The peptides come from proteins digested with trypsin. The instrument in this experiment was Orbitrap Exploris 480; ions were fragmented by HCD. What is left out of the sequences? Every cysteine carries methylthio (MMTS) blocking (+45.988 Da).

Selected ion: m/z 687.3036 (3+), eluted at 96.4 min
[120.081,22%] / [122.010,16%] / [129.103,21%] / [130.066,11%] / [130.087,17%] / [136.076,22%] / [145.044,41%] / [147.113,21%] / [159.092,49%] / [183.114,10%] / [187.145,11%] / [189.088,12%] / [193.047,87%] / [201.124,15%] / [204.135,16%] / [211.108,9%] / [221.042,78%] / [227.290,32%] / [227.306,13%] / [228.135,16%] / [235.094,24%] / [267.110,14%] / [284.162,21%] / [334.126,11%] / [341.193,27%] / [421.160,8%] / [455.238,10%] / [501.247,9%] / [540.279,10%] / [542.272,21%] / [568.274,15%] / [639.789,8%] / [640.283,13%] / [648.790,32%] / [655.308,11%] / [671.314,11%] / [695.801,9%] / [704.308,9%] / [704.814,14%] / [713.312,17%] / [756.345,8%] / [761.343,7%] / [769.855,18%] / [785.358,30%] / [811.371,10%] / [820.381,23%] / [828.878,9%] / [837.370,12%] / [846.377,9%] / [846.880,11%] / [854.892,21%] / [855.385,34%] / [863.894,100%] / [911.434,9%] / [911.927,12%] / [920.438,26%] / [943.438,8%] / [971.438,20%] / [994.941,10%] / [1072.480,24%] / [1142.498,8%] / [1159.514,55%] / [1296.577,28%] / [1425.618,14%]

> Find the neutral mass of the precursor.
The expression (m/z − 1.00728) × 3 evaluates to 2058.889 Da.

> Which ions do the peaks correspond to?
147.11 [y1 +K]; 204.14 [y2 +G]; 341.19 [y3 +H]; 455.24 [y4 +N]; 542.27 [y5 +S]; 671.31 [y6 +E]; 785.36 [y7 +N]; 971.44 [y8 +W]; 1072.48 [y9 +T]; 1159.51 [y10 +S]; 1296.58 [y11 +H]; 648.79 [y11++]; 1425.62 [y12 +E]; 713.31 [y12++]; 769.86 [y13++ +I]; 820.38 [y14++ +T]; 863.89 [y15++ +S]; 920.44 [y16++ +I]; 994.94 [y17++ +C]; 221.04 [b2 +AC]; 334.13 [b3 +I]; 421.16 [b4 +S]; 129.10 [y1-H2O]; 130.09 [y1-NH3]; 1142.50 [y10-NH3]; 639.79 [y11-H2O++]; 640.28 [y11-NH3++]; 704.31 [y12-H2O++]; 761.34 [y13-NH3++]; 811.37 [y14-H2O++]; 854.89 [y15-H2O++]; 855.39 [y15-NH3++]; 911.43 [y16-H2O++]; 911.93 [y16-NH3++]; 193.05 [a2]; 183.11 [IS-H2O internal]; 189.09 [ST internal]; 201.12 [IS internal]; 267.11 [EH internal]; 159.09 [imm(W)]; 704.81 [y12-H2O++ iso1]

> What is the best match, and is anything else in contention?
ACISTIEHSTWNESNHGK
Confidence in the match: firm